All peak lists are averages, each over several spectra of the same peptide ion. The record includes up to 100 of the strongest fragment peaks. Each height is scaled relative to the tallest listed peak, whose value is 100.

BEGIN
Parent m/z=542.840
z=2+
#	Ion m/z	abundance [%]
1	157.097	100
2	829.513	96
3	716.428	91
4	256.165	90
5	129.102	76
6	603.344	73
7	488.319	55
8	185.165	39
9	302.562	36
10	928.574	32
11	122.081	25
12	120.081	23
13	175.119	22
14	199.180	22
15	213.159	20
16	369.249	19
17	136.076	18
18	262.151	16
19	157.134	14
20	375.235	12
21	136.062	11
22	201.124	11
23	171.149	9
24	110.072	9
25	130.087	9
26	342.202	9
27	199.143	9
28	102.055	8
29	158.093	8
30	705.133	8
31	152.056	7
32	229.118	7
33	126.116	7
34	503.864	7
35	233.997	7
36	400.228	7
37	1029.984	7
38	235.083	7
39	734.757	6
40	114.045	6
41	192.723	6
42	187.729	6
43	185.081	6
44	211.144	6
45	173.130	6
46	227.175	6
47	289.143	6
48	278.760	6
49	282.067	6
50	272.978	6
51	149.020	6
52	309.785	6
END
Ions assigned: 175.119: y1; 262.151: y2; 375.235: y3; 488.319: y4; 603.344: y5; 716.428: y6; 829.513: y7; 928.574: y8; 157.097: b1; 256.165: b2; 369.249: b3; 158.093: y1-NH3; 129.102: a1; 173.130: int(LS-CO); 185.165: int(VI-CO); 199.180: int(IL-CO); 201.124: int(LS); 213.159: int(VI); 227.175: int(IL); 229.118: int(LD); 342.202: int(ILD)
Best candidate: (+43.01)-LVILDILSR (almost certain, 99%)
Elemental formula: C49H89N13O14
Explained intensity: 73%
Bonds covered: 8 of 8
Order not shown by the fragments: none

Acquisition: Biological source: Escherichia coli. The technique used to fragment the peptides was HCD.